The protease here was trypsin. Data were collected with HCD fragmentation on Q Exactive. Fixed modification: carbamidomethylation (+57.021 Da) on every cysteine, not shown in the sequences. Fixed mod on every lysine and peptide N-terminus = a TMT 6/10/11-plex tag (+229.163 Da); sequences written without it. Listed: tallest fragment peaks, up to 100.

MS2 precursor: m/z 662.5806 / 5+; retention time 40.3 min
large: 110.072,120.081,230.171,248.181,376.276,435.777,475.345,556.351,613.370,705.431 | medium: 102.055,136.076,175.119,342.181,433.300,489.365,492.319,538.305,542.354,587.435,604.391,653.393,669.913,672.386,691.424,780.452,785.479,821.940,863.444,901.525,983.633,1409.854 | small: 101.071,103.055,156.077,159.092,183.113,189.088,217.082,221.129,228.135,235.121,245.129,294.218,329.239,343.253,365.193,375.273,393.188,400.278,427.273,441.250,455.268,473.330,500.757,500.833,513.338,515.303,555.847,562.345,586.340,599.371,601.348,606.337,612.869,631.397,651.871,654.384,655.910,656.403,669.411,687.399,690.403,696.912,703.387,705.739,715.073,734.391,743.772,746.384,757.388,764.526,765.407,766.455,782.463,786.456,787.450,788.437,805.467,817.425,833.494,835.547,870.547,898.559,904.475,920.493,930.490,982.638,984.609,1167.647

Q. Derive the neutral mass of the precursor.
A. M = (m/z − 1.00728) × 5 = 3307.867 Da.

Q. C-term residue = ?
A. Lysine, written K.

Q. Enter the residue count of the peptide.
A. 24 amino acid residues.

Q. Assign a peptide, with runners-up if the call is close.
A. KPADLQNLAPGTHPPFITFNSEVK
Match confidence: almost certain

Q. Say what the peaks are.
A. 101.071 -> imm(Q) | 102.055 -> imm(E) | 110.072 -> imm(H) | 120.081 -> imm(F) | 189.088 -> int. SE-CO | 217.082 -> int. SE | 228.135 -> int. NL | 230.171 -> intact tag | 235.121 -> int. HP | 245.129 -> int. PF | 294.218 -> b1²⁺ | 342.181 -> int. PPF | 376.276 -> y1 | 393.188 -> int. PGTH | 435.777 -> b4²⁺ | 455.268 -> int. PPFI | 475.345 -> y2 | 492.319 -> b5²⁺ | 556.351 -> b6²⁺ | 587.435 -> b1 | 601.348 -> b13³⁺ | 604.391 -> y3 | 613.370 -> b7²⁺ | 669.913 -> b8²⁺ | 691.424 -> y4 | 696.912 -> b9-NH3²⁺ | 703.387 -> int. PPFITF | 705.431 -> b9²⁺ | 715.073 -> b16³⁺ | 782.463 -> b11²⁺ | 786.456 -> b18³⁺ | 787.450 -> y5-H2O | 788.437 -> y5-NH3 | 805.467 -> y5 | 870.547 -> b4 | 901.525 -> b13²⁺ | 983.633 -> b5 | 1409.854 -> b9

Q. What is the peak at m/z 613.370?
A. The ion b7²⁺ gives the peak at m/z 613.370; it corresponds to the first 7 residues (KPADLQN), charge 2+.

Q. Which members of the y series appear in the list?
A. y1, y2, y3, y4 and y5.

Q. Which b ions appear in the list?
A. b1, b4, b5, b6, b7, b8, b9, b11, b13, b16 and b18.

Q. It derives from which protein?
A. Chloride intracellular channel protein 4 (CLIC4, Q9Y696), residues 62 to 85.